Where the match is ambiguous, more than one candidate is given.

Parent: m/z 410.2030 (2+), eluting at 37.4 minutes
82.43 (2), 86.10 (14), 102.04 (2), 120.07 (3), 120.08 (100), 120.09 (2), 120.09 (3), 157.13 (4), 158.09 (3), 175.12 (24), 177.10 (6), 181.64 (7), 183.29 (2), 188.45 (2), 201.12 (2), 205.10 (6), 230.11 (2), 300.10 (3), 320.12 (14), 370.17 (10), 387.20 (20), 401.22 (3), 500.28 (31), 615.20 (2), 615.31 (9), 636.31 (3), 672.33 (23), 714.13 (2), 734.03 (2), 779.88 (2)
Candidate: FGDLPDR
Chance of being right: 99%
Chemical formula: C36H54N10O12 | Monoisotopic mass: 818.3923 Da | Precursor error: -1.0 ppm | Intensity explained: 85% | Observed mass: 818.391 Da | Stretches of unproven order: P5-D6
Ions assigned: 86.10 [imm L/I] | 120.08 [imm F] | 158.09 [y1-NH3] | 175.12 [y1] | 177.10 [a2] | 205.10 [b2] | 320.12 [b3] | 370.17 [y3-NH3] | 387.20 [y3] | 500.28 [y4] | 615.31 [y5] | 672.33 [y6]

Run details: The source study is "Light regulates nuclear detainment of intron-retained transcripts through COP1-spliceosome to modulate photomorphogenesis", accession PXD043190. The material is from Arabidopsis thaliana. Sample details: genotype: DCS3 overexpression (HA tag); treatment: immunoprecipitation bait DCS3 (HA tag). Digestion enzyme: trypsin. The mass spectrometer used was Orbitrap Fusion, with HCD as the fragmentation method.